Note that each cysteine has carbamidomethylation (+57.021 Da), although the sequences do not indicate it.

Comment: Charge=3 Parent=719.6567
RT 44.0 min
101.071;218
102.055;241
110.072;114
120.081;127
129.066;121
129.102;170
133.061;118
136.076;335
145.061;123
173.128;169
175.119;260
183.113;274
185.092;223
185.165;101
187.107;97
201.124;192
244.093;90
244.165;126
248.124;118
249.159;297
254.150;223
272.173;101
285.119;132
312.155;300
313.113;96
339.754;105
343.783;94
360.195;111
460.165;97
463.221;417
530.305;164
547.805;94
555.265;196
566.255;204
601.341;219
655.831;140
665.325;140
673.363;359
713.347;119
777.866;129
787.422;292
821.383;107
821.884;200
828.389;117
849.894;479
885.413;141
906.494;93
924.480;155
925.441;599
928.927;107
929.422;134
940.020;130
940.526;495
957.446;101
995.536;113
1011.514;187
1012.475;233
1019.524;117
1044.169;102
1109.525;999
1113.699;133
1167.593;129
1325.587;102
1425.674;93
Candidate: GADGSAGSEDADLSHWAGLGQR
Estimated probability: 0.99
Modifications: none | Molecular formula: C88H133N29O35 | Calculated mass: 2155.9519 Da | Matched intensity: 32% | Bond coverage: 16 of 21 | Precursor neutral mass: 2155.948 Da | Residues the ladder does not order: G1-A2, A11-L13, G18-L19, G20-Q21
Peaks accounted for:
101.071,a2
102.055,imm E
110.072,imm H
129.066,b2
175.119,y1
244.093,b3
360.195,y3
530.305,y5
601.341,y6
655.831,y12²⁺
713.347,y13²⁺
777.866,y14²⁺
787.422,y7
821.383,y15²⁺
821.884,y15²⁺ iso1
849.894,y16²⁺
885.413,y17²⁺
924.480,y8
928.927,y18²⁺
929.422,y18²⁺ iso1
957.446,y19²⁺
1011.514,y9
1425.674,y13

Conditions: The study covers Homo sapiens and Mycobacterium tuberculosis H37Rv. The enzyme used for digestion was trypsin. The mass spectrometer used for acquisition was Q Exactive HF-X.